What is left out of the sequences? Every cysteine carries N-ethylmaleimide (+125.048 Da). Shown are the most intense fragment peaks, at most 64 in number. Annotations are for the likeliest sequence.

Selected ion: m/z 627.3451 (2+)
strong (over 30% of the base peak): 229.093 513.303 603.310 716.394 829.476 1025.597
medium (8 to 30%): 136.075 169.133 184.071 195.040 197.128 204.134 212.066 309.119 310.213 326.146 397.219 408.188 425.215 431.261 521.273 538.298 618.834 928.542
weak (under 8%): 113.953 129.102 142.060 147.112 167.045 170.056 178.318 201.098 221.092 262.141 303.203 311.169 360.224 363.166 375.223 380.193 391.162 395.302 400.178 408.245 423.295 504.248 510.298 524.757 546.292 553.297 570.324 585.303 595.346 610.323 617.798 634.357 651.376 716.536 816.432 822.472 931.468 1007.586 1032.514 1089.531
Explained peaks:
129.102  y1-H2O+
147.112  y1+
169.133  internal PV-CO
197.128  internal PV
201.098  a2+
204.134  y2+
212.066  b2-NH3+
229.093  b2+
303.203  y3+
309.119  b3-NH3+
310.213  internal PVL
311.169  internal NPV
326.146  b3+
360.224  y4+
397.219  a4+
408.188  b4-NH3+
423.295  internal PVLI
425.215  b4+
431.261  y5+
513.303  y11++
521.273  b5-NH3+
538.298  b5+
546.292  y6+
570.324  y12++
585.303  y7-H2O+
595.346  internal PVLIGD
603.310  y7+
618.834  parent-NH3++
634.357  b6-NH3+
651.376  b6+
716.394  y8+
829.476  y9+
928.542  y10+
1007.586  y11-H2O+
1025.597  y11+
Suggested sequence: NNPVLIGDAGVGK
Reliability: 99%
PTMs: none
Chemical formula: C54H92N16O18
Calculated monoisotopic mass: 1252.6776 Da
Mass error: -1.5 ppm
Cleavages seen: 12 of 12
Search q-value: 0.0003
Order not fixed by the main ion series: none

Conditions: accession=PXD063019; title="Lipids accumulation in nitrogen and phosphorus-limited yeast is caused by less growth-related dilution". The study covers Yarrowia lipolytica and Rhodotorula toruloides. Experimental condition: strain: IFO0880; material: cells; method: label-free data-dependent acquisition, Orbitrap Fusion Lumos. Proteins were proteolysed with trypsin. MS2 fragmentation method: HCD.